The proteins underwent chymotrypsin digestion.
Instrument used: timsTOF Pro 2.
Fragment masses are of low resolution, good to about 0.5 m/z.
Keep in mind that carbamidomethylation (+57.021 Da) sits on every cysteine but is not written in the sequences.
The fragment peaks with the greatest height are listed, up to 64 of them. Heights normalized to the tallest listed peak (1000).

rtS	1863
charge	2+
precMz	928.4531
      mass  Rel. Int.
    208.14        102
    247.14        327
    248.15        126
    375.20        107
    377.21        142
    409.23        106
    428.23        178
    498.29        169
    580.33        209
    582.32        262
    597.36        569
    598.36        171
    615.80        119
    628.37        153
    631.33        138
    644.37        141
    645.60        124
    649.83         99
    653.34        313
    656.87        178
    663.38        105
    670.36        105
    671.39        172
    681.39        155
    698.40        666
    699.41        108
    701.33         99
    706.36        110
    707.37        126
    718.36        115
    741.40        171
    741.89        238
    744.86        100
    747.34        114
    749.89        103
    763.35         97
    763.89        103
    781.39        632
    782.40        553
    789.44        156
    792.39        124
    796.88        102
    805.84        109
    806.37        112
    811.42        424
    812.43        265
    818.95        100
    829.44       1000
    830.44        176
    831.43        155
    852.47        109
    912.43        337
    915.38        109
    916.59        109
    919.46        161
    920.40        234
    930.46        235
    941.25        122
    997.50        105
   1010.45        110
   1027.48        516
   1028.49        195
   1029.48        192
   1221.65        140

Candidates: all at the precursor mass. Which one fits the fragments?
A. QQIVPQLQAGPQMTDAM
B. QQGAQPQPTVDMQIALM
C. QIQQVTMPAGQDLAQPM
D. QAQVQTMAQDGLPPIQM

Chosen: C (QIQQVTMPAGQDLAQPM).

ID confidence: firm, 99%
Matched peaks: [(247.14, "y2"), (375.20, "y3"), (428.23, "y4-H2O"), (498.29, "b4"), (580.33, "b5-NH3"), (597.36, "b5"), (598.36, "b5 iso1"), (670.36, "a6"), (681.39, "b6-NH3"), (698.40, "b6"), (699.41, "b6 iso1"), (811.42, "b7-H2O"), (829.44, "b7"), (830.44, "b7 iso1"), (919.46, "p-H2O++"), (930.46, "y9"), (997.50, "b9"), (1010.45, "y10-NH3"), (1027.48, "y10"), (1028.49, "y10 iso1")]